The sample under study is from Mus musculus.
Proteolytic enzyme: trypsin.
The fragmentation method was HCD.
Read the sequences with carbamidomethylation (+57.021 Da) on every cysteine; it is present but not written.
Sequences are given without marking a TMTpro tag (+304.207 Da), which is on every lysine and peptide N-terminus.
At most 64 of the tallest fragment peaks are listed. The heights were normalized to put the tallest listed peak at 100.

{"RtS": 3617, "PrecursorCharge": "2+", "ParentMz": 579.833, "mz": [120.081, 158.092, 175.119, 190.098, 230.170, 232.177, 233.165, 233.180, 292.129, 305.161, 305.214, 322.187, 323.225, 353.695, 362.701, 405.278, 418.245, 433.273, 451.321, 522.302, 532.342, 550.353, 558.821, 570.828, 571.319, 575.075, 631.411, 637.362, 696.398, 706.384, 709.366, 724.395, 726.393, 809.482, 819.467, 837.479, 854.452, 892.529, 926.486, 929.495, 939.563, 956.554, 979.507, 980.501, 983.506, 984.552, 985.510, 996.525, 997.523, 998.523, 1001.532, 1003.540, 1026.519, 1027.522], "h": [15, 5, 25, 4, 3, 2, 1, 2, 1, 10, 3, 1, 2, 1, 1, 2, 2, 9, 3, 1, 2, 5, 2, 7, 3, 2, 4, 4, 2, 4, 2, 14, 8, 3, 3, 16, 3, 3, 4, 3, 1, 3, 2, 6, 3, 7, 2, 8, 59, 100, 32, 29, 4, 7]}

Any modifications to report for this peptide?
Modifications to report: none.

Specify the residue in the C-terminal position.
R = arginine.

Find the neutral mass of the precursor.
With 1.00728 as the proton mass, (m/z − 1.00728) × 2 = 1157.651 Da.

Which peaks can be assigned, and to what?
175.119,y1
322.187,y2
522.302,y4
726.393,y6
433.273,b1
637.362,b3
724.395,b4
837.479,b5
984.552,b6
158.092,y1-NH3
305.161,y2-NH3
418.245,y3-NH3
709.366,y6-NH3
706.384,b4-H2O
819.467,b5-H2O
405.278,a1
696.398,a4
809.482,a5
956.554,a6
570.828,p-H2O²⁺
571.319,p-NH3²⁺
292.129,internal-FGS
120.081,immonium F
305.214,intact tag

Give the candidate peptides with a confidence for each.
QFGSLFR 90%; alternatively QFGSIFR 5%
Mass alone cannot separate the I and L versions.

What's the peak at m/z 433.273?
The ion observed at m/z 433.273 is b1. It represents the first residue (Q), charge 1+.

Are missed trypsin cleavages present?
No missed sites.

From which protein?
5'-nucleotidase domain-containing protein 3 (Nt5dc3, Q3UHB1), residues 473 to 479; the same sequence is also encoded elsewhere (other genes: 1).